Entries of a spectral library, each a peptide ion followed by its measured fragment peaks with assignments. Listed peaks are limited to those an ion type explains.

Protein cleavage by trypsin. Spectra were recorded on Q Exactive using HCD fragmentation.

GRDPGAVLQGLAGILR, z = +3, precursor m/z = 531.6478
<pre>
143.118 13 AV-CO internal
171.113 10 AV internal
175.119 47 y1
242.150 20 LQ internal
288.203 11 y2
327.171 13 b7²⁺
383.712 9 b8²⁺
458.309 48 y4
476.254 11 b10²⁺
529.346 60 y5
554.268 38 b6
625.342 20 a7
642.431 17 y6
653.337 93 b7
699.451 100 y7
738.429 11 a8
766.420 29 b8
810.483 15 y8-NH3
827.510 45 y8
951.498 17 b10
</pre>
Confidence: very high, 99%

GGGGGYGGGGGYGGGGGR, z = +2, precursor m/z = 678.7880
<pre>
136.076 12 immonium Y
172.072 4 b3
201.098 3 a4
229.093 6 b4
258.119 3 a5
286.114 17 b5
335.135 4 GGGY internal
346.184 4 y4
421.183 39 a6
431.167 17 b6-H2O
449.178 12 b6
454.703 5 y12²⁺
460.227 24 y6
478.205 8 a7
488.189 14 b7-H2O
506.200 3 b7
536.234 8 y13²⁺
545.210 9 b8-H2O
564.742 4 y14²⁺
593.253 3 y15²⁺
602.232 5 b9-H2O
621.767 3 y16²⁺
623.287 7 y7
669.781 17 precursor-H2O²⁺
737.333 14 y9
794.354 25 y10
851.375 36 y11
879.341 4 b12-H2O
908.396 100 y12
1071.459 12 y13
1128.484 5 y14
</pre>
Confidence: very high, 99%